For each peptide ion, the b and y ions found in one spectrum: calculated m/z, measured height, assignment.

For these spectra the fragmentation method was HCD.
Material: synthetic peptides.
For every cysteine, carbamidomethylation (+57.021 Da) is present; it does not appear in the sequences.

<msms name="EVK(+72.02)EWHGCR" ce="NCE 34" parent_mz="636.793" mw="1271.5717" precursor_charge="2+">
<masses>175.12 229.12 392.17 429.23 529.23 549.74 558.28 744.36 881.42 938.44 1098.47</masses>
<heights>999 416 325 690 25 27 135 49 77 34 42</heights>
<assignment>"y1" "b2" "y3" "b3" "y4" "b8²⁺" "b4" "b5" "b6" "b7" "b8"</assignment>
</msms>

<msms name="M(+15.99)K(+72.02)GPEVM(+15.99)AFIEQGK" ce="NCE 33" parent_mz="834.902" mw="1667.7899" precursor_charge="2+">
<masses>147.11 204.13 332.19 348.16 405.18 461.24 574.32 631.28 721.39 730.34 792.43 939.46 1038.53 1264.62 1321.65</masses>
<heights>269 415 530 852 540 420 280 49 226 60 999 238 104 139 163</heights>
<assignment>"y1" "y2" "y3" "b2" "b3" "y4" "y5" "b5" "y6" "b6" "y7" "y8" "y9" "y11" "y12"</assignment>
</msms>

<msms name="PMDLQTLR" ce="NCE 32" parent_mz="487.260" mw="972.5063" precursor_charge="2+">
<masses>175.12 229.10 288.20 315.70 344.13 389.25 457.21 517.31 585.27 630.39 745.42 876.46</masses>
<heights>435 258 48 4 275 141 197 292 14 368 999 667</heights>
<assignment>"y1" "b2" "y2" "y5²⁺" "b3" "y3" "b4" "y4" "b5" "y5" "y6" "y7"</assignment>
</msms>